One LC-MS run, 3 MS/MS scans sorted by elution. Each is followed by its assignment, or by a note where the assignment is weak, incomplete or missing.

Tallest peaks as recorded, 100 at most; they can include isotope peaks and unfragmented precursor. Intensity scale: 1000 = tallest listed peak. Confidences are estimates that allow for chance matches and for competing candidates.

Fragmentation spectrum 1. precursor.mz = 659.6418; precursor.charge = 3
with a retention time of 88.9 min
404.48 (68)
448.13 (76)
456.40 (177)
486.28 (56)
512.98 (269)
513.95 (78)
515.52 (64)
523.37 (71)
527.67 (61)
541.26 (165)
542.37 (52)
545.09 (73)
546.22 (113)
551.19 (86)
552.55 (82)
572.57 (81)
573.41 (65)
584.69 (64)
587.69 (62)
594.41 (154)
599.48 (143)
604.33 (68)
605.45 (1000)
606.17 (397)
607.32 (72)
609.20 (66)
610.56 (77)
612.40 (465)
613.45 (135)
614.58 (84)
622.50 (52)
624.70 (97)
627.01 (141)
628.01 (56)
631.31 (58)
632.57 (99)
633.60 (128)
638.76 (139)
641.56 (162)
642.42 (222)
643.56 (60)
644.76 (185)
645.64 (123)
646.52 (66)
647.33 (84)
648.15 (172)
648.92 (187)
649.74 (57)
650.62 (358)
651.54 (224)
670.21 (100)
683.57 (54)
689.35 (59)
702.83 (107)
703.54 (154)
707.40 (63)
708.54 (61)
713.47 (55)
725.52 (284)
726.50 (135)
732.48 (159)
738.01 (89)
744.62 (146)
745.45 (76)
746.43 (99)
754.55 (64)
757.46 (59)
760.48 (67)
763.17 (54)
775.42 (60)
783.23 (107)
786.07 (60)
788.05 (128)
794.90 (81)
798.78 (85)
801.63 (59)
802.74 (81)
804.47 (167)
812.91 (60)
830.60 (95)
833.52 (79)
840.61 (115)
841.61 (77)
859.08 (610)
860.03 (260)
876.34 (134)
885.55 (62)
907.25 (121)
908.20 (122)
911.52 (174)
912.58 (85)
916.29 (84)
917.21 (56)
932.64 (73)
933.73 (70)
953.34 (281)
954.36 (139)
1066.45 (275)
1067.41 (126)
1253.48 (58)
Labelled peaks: nothing assigned
Likeliest peptide: unassigned

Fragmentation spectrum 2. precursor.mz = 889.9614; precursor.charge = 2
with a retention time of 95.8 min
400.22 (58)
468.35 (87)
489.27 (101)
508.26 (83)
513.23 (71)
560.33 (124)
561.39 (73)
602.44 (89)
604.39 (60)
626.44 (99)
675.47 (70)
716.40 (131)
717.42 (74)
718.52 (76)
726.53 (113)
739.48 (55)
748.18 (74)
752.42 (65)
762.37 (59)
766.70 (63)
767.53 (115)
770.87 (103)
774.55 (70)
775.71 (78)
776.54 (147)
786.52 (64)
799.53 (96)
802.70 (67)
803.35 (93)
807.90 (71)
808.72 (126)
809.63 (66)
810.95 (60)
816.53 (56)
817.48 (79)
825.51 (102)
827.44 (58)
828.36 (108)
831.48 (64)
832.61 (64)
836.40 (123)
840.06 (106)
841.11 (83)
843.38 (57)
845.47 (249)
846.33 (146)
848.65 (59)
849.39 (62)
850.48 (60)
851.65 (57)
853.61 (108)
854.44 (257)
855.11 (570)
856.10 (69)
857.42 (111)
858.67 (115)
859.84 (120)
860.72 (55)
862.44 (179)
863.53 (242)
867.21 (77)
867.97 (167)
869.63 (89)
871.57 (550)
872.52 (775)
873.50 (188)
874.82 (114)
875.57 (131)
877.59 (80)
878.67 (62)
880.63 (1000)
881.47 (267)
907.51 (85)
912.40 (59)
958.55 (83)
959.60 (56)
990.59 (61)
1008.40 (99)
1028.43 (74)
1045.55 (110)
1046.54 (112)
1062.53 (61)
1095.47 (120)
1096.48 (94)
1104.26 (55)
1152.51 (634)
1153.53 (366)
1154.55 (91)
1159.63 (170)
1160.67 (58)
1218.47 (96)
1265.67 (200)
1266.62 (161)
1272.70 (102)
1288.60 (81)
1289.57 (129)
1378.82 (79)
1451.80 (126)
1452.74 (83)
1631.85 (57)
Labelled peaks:
560.33  y(4)
675.47  y(5) +D
776.54  y(6) +T
907.51  y(7) +M
1008.40  y(8) +T
1095.47  y(9) +S
1152.51  y(10) +G
1265.67  y(11) +I
1378.82  y(12) +L
840.06  y(15)^2 +GQD
400.22  b(4)
513.23  b(5) +L
626.44  b(6) +I
871.57  b(9) +GST
1218.47  b(12) +MTD
1631.85  b(15) +KWV
990.59  y(8)-H2O
752.42  b(8)-H2O
854.44  b(9)-NH3
880.63  p-H2O^2
1096.48  y(9) 13C
1153.53  y(10) 13C
1266.62  y(11) 13C
Likeliest peptide: VGQDLIGSTMTDKWVK with an M+1 precursor
Assignment confidence: 99%
Runners-up: none in contention

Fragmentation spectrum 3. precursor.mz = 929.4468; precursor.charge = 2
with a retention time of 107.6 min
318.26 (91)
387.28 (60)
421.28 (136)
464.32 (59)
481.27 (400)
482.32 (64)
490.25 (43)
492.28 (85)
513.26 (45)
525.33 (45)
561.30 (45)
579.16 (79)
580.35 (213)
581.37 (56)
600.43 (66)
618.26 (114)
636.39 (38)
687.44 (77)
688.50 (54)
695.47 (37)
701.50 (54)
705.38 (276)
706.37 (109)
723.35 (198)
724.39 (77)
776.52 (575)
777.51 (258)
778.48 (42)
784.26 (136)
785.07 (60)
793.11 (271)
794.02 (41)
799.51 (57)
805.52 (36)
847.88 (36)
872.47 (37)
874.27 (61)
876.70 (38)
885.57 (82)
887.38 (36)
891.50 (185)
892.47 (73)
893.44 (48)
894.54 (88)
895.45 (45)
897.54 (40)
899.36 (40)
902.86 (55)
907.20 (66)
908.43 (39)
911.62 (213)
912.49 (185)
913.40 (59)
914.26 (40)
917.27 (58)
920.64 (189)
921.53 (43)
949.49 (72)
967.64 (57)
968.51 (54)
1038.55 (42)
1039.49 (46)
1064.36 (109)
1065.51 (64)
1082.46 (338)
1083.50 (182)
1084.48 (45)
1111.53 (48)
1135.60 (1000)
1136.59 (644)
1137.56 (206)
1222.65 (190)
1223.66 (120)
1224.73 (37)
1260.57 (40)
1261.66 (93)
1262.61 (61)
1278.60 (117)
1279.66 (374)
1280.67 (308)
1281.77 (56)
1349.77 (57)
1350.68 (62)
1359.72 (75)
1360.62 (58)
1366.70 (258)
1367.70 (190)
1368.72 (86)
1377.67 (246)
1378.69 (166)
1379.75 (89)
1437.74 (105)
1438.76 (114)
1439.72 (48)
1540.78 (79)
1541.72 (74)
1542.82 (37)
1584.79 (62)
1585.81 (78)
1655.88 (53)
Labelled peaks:
318.26  y(3) +NGK
481.27  y(4) +Y
580.35  y(5) +V
776.52  y(7) +PV
891.50  y(8) +D
1038.55  y(9) +F
1135.60  y(10) +P
1222.65  y(11) +S
1279.66  y(12) +G
1366.70  y(13) +S
1437.74  y(14) +A
1584.79  y(15) +F
793.11  y(15)^2
421.28  b(3) +C[Propionamide]VF
492.28  b(4) +A
579.16  b(5) +S
636.39  b(6) +G
723.35  b(7) +S
1082.46  b(10) +PFD
1278.60  b(12) +PV
1377.67  b(13) +V
1540.78  b(14) +Y
1261.66  y(12)-H2O
561.30  b(5)-H2O
618.26  b(6)-H2O
705.38  b(7)-H2O
949.49  b(9)-H2O
1260.57  b(12)-H2O
1359.72  b(13)-H2O
920.64  p-H2O^2
482.32  y(4) 13C
581.37  y(5) 13C
706.37  b(7)-H2O 13C
724.39  b(7) 13C
777.51  y(7) 13C
892.47  y(8) 13C
1083.50  b(10) 13C
1136.59  y(10) 13C
1223.66  y(11) 13C
1280.67  y(12) 13C
1360.62  b(13)-H2O 13C
1367.70  y(13) 13C
1378.69  b(13) 13C
1438.76  y(14) 13C
1541.72  b(14) 13C
Likeliest peptide: C[Propionamide]VFASGSPFDPVVYNGK
Assignment confidence: 75%
Runners-up: anything else 25%

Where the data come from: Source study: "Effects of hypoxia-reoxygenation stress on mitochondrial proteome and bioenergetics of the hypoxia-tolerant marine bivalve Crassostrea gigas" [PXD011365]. The sample originates from Magallana gigas. Sample conditions: material: gill mitochondria; extract: phosphoprotein-enriched mitochondrial proteins. Proteolytic enzyme: trypsin. Fragmented by CID. Fragment tolerance: 0.5 m/z.